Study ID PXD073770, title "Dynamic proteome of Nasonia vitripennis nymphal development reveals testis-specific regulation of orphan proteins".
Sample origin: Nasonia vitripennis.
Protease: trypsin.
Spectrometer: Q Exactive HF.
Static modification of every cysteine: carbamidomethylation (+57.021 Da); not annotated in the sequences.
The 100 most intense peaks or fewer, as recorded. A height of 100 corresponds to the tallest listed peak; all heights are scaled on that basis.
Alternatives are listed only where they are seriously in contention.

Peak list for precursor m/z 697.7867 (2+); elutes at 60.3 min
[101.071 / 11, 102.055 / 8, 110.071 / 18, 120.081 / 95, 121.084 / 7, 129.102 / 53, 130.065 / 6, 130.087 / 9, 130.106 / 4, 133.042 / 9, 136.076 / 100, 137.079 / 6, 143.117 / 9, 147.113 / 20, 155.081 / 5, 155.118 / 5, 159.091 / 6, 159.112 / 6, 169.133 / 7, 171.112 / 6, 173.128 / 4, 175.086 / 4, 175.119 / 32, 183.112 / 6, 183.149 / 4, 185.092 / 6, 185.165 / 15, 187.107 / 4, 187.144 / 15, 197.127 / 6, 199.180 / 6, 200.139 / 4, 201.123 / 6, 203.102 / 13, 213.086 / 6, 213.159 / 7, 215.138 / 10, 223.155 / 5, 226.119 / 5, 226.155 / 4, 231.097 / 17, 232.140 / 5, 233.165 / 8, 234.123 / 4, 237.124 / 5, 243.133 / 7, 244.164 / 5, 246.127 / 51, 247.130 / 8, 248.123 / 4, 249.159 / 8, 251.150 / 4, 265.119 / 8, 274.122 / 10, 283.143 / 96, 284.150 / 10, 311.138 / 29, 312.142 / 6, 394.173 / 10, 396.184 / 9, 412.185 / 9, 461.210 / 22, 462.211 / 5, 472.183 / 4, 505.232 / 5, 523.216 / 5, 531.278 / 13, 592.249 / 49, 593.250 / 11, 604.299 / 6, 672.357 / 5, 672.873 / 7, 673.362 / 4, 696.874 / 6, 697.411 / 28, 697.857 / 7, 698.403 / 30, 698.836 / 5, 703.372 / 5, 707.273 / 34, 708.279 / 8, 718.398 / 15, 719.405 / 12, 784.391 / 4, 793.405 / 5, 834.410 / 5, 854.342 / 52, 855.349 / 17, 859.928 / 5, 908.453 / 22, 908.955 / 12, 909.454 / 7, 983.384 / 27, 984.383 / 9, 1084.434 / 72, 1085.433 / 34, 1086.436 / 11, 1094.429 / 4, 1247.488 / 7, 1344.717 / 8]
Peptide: FYTEFDMGNDR
Estimated confidence: confident, 99%
PTMs: none
Theoretical neutral mass: 1393.5609 Da
Matched intensity: 56%
Bond coverage: 8 of 10
Protein: Peptidase A1 domain-containing protein (100114169, A0A7M7G1X4)
Order taken from the database: G8-D10
Peak labels:
- imm E, 102.06
- imm F, 120.08
- imm F isotope, 121.08
- imm Y, 136.08
- imm Y isotope, 137.08
- y1, 175.12
- TE-CO internal, 203.10
- TE-H2O internal, 213.09
- TE internal, 231.10
- YT-CO internal, 237.12
- YT internal, 265.12
- a2, 283.14
- a2 isotope, 284.15
- b2, 311.14
- b2 isotope, 312.14
- b3-H2O, 394.17
- b3, 412.19
- y4, 461.21
- y4 isotope, 462.21
- b4-H2O, 523.22
- y5, 592.25
- y5 isotope, 593.25
- y6, 707.27
- y6 isotope, 708.28
- y7, 854.34
- y7 isotope, 855.35
- y8, 983.38
- y8 isotope, 984.38
- y9, 1084.43
- y9 isotope, 1085.43
- y9 2nd isotope, 1086.44
- y10, 1247.49